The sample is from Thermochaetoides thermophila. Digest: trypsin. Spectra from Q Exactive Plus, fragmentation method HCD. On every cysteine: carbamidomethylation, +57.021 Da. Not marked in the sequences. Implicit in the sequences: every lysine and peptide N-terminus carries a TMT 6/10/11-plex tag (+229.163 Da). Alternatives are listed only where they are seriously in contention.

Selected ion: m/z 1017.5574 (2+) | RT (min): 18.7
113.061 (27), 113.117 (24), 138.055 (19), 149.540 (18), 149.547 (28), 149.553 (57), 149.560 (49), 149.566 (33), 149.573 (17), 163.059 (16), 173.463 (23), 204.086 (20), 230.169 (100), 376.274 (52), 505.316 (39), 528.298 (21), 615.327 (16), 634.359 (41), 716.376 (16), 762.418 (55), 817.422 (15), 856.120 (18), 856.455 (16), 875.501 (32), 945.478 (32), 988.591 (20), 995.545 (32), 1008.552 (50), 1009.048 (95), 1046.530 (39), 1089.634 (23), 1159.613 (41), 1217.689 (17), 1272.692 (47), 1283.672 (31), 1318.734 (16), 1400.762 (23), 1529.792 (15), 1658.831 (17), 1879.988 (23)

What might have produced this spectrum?
#1 PNSSTTQTLIQEEK | secure

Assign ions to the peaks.
230.169 intact tag | 376.274 y(1) | 505.316 y(2) | 528.298 b(3) | 615.327 b(4) | 634.359 y(3) | 716.376 b(5) | 762.418 y(4) | 817.422 b(6) | 875.501 y(5) | 945.478 b(7) | 988.591 y(6) | 1008.552 parent-H2O++ | 1009.048 parent-NH3++ | 1046.530 b(8) | 1089.634 y(7) | 1159.613 b(9) | 1217.689 y(8) | 1272.692 b(10) | 1318.734 y(9) | 1400.762 b(11) | 1529.792 b(12) | 1658.831 b(13)

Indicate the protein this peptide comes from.
Sm protein B (CTHT_0072980, G0SHQ3, Chaetomium thermophilum), residues 60 to 73.